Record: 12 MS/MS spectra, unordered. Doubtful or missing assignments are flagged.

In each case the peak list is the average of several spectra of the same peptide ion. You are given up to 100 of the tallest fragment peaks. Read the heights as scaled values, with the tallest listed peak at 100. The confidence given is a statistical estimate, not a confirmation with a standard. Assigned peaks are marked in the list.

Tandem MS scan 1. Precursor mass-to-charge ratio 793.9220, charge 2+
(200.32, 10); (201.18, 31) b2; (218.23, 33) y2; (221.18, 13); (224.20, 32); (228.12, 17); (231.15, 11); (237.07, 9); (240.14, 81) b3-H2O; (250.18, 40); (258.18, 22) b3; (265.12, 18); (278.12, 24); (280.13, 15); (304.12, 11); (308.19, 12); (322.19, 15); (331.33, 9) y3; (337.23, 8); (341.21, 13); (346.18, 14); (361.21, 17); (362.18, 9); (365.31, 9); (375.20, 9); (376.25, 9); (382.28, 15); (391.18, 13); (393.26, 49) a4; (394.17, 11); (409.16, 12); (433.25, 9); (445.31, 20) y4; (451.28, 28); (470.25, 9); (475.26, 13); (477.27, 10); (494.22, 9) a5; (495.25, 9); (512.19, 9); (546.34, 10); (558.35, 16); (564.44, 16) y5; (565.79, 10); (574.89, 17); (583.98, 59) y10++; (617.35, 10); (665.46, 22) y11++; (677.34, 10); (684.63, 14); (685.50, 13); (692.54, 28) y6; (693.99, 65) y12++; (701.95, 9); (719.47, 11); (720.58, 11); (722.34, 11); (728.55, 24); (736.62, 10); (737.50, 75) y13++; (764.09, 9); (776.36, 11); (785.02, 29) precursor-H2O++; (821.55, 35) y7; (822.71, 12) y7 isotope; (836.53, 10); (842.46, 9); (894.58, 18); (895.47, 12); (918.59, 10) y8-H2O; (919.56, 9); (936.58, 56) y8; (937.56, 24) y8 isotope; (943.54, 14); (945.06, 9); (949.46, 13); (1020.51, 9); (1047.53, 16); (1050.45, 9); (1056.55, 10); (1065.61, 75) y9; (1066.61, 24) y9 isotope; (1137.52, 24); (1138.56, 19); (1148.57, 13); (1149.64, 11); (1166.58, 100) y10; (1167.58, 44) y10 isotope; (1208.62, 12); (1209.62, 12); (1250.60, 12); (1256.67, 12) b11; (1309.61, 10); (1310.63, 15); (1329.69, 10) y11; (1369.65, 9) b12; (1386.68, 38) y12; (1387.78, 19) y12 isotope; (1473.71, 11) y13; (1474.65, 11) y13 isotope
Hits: {"LSGYTEDEKL[+6.0201]NIAK": "99%"}

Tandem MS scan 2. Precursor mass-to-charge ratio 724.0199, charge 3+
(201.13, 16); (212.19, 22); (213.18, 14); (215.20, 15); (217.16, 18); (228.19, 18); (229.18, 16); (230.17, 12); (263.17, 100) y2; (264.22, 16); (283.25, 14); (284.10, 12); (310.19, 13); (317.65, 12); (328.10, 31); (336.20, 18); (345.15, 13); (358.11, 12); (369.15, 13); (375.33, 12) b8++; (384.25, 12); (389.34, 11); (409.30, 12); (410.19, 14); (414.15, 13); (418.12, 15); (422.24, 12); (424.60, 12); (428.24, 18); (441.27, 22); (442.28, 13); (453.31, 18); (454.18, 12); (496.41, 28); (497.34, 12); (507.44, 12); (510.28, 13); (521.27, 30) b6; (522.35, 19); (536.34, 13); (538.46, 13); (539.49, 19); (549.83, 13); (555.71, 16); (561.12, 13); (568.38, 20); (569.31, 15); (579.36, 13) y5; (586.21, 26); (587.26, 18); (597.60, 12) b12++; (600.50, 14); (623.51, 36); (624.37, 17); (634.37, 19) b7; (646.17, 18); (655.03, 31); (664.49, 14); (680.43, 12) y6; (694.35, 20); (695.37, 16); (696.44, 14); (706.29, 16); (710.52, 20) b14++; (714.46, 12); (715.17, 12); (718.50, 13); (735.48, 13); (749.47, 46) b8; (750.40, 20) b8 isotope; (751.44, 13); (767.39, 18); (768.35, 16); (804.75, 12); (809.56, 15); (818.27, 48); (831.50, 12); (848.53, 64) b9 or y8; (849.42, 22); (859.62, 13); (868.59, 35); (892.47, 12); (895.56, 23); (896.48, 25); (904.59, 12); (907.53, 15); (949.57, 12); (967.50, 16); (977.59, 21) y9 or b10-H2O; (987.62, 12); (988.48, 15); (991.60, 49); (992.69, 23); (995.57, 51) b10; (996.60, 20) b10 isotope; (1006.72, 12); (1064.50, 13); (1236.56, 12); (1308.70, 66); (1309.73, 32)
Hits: {"HLAGAAIDVFPTEPATNSDPF": "98%"}

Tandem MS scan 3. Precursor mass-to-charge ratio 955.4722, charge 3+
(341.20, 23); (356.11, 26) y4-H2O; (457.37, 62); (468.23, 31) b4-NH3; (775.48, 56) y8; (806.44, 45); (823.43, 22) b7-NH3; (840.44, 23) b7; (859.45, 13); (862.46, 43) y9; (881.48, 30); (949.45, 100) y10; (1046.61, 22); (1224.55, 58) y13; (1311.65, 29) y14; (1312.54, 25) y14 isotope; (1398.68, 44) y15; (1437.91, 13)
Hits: {"ANWLNQLQSLLGQSSSSTSSSADQGLGK": "90%"}

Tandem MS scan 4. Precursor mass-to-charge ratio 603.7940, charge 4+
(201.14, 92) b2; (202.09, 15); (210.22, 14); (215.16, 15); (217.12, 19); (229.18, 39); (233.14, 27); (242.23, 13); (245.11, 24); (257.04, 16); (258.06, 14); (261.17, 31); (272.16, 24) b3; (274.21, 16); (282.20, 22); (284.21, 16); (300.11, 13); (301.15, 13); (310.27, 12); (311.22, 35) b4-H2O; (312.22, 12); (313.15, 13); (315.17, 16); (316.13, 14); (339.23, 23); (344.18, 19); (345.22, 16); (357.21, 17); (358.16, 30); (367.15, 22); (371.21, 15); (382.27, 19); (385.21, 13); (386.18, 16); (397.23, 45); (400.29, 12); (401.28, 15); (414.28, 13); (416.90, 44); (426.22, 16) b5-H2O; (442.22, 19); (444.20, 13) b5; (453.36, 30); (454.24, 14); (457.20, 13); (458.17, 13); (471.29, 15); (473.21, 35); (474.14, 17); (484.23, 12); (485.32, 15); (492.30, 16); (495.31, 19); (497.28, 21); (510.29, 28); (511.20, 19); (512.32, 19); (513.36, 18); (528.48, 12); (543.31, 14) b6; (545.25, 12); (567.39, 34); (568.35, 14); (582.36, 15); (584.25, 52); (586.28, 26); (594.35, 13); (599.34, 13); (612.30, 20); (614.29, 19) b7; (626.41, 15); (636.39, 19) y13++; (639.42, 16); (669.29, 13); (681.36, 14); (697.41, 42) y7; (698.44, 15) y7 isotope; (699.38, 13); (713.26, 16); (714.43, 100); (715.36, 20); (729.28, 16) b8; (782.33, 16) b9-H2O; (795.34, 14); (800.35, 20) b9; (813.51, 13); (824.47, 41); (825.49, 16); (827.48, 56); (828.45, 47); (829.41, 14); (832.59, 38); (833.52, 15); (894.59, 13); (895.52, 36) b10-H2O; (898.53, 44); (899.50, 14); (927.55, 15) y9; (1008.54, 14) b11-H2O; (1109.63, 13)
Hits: {"AEAGDVAN[+0.9840]AILDGTDAVML[+6.0201]SGESAK": "99%"}

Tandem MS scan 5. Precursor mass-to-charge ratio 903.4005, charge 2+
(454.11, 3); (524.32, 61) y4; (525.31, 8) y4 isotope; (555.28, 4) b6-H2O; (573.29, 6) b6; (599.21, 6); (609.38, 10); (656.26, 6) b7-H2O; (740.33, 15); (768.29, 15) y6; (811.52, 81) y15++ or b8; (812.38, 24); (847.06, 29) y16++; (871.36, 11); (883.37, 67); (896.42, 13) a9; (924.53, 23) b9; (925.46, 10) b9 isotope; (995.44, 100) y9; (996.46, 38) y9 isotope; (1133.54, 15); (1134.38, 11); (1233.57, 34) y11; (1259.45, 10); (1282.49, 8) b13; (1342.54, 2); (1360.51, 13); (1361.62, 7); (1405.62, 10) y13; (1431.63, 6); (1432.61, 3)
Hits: {"LATN[+0.9840]GDTHLGGEDFDSR": "90%"}

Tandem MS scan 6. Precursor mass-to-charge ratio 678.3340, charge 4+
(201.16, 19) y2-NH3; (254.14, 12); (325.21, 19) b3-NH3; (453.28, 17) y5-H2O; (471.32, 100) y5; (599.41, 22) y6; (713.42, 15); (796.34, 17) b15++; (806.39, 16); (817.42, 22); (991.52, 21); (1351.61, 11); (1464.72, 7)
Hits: {"IIN[+0.9840]GGEHADNNVDIQEFMIQPVGAK": "45%", "IINGGEHADN[+0.9840]NVDIQEFMIQPVGAK": "10%", "IINGGEHADNN[+0.9840]VDIQEFMIQPVGAK": "10%"}
Positional isomers that this scan does not fully resolve.

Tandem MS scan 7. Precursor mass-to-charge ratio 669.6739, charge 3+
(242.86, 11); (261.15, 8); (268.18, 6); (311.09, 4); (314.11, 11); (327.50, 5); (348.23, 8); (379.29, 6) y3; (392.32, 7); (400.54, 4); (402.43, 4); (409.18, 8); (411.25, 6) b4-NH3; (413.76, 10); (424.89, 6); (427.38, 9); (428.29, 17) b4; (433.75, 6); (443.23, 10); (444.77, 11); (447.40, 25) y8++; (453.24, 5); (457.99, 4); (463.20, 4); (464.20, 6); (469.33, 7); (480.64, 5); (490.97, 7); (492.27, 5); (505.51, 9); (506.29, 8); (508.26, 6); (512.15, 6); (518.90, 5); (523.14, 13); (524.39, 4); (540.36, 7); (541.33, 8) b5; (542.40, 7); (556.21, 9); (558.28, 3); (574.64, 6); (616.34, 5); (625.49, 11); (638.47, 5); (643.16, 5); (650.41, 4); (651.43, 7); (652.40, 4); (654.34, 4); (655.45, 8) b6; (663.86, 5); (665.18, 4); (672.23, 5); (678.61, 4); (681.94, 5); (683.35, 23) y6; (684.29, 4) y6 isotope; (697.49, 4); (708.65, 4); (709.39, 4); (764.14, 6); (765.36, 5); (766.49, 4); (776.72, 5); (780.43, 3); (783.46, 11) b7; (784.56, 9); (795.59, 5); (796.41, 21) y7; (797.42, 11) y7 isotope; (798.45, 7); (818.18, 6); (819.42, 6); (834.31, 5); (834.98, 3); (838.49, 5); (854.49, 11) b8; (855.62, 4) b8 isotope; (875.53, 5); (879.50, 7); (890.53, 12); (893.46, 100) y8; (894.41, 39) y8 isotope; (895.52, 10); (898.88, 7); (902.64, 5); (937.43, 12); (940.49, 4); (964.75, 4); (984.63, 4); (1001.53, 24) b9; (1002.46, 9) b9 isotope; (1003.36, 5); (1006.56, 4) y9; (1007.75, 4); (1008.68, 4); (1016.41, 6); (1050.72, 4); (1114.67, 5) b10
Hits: {"KDLALNQAM[+15.9949]IPLGSC[+57.0215]TMK": "99%"}

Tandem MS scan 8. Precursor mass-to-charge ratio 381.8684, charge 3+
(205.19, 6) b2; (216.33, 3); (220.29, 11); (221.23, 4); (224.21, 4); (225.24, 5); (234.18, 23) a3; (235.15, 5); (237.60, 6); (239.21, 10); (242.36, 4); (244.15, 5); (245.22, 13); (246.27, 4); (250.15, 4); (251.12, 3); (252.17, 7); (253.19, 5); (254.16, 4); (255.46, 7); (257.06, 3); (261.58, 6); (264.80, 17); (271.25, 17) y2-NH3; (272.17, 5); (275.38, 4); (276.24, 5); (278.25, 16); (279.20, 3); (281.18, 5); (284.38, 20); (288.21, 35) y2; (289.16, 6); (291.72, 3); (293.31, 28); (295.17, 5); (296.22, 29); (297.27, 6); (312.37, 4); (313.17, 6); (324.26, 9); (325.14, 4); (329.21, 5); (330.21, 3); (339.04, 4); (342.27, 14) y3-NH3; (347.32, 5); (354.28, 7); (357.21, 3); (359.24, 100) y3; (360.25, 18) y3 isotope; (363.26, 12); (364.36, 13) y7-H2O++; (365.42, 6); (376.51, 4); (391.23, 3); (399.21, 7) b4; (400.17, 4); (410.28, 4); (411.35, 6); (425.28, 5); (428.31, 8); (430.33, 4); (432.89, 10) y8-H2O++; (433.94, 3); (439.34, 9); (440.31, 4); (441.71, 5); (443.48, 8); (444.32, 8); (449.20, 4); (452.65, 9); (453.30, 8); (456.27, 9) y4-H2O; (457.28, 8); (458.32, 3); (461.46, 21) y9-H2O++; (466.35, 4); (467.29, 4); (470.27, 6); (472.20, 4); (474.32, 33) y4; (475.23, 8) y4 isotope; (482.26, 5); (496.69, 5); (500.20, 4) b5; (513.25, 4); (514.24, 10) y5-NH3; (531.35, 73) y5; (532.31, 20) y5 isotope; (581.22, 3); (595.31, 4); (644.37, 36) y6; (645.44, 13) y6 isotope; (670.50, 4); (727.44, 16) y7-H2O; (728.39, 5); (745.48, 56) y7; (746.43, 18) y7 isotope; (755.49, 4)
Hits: {"GFGHTLGN[+0.9840]ALR": "99%"}

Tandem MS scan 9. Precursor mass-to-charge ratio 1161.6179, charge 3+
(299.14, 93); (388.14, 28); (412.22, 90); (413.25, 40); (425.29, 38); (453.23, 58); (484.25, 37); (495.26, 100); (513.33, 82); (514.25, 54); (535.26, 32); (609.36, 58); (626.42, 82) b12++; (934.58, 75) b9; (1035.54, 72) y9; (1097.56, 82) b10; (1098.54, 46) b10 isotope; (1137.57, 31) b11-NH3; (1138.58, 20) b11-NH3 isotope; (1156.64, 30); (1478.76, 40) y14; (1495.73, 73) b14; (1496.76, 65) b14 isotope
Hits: {"KASQNTL[+6.0201]NAYGPMLPELLGGSADLAPSNL[+6.0201]TIWK": "60%"}

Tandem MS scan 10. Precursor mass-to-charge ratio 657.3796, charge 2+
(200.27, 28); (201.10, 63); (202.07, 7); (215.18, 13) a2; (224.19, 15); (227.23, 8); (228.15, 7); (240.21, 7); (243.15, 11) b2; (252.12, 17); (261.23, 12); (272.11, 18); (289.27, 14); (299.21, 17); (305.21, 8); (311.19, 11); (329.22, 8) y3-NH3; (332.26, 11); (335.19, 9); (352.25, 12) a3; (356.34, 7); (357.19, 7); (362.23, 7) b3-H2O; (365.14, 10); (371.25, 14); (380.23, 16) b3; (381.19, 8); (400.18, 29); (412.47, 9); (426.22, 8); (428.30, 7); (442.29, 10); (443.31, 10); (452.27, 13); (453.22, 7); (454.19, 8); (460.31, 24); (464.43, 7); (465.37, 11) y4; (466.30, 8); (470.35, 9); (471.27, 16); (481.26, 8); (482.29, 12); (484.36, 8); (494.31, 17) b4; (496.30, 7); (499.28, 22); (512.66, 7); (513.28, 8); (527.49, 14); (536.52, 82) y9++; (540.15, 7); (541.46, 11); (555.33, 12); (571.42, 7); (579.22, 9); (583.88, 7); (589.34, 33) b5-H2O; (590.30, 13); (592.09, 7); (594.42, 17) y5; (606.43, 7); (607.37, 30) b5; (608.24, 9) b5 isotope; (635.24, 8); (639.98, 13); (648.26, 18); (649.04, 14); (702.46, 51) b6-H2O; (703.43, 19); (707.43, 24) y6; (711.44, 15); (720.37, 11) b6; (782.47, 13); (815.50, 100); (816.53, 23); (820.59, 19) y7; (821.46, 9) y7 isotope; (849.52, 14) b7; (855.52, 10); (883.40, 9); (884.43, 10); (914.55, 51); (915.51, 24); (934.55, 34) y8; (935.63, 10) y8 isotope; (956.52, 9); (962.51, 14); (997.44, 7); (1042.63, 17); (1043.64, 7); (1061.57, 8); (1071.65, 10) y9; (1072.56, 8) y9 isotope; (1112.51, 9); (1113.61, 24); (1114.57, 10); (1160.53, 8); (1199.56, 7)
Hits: {"LEHNIIEL[+6.0201]QAK": "99%"}

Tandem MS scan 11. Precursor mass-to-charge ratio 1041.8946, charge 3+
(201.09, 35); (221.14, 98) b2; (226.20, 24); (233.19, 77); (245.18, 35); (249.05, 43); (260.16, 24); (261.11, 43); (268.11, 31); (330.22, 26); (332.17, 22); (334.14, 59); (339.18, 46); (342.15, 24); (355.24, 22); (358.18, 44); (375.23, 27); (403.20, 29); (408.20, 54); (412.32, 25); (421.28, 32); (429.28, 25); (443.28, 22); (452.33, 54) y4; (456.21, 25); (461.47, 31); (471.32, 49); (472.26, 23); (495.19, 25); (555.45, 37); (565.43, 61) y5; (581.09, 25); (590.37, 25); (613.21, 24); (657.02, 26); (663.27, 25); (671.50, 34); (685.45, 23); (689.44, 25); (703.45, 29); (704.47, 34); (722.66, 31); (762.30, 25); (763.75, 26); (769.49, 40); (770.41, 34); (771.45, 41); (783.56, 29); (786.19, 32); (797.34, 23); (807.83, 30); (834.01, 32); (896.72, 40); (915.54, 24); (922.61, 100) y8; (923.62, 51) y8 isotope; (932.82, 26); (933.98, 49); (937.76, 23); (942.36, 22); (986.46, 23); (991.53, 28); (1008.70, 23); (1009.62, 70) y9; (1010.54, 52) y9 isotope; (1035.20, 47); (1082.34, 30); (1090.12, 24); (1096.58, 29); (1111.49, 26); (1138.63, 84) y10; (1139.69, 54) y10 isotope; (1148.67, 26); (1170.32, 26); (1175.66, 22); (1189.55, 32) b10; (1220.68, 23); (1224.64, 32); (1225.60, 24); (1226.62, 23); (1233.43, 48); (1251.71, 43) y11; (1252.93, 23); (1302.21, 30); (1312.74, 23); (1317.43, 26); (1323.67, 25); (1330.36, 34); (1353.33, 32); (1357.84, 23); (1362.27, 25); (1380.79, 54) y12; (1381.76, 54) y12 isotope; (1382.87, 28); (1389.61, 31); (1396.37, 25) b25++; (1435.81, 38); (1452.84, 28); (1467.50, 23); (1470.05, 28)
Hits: {"GYL[+6.0201]SPYFINKPETGAVELESPFILL[+6.0201]ADK": "90%"}

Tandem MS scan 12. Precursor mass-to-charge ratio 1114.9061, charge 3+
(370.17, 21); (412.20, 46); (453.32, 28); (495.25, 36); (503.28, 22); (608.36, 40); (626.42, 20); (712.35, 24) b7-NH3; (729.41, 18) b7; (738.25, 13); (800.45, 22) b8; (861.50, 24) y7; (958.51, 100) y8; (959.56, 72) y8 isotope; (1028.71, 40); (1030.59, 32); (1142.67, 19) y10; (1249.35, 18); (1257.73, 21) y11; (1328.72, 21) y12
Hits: {"ASQNTLNAYGPMLPELLGGSADLAPSNLTIWK": "60%"}

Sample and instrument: Biological source: Escherichia coli. Tandem mass spectra were obtained by HCD. Fragment m/z values are accurate only to about 0.5.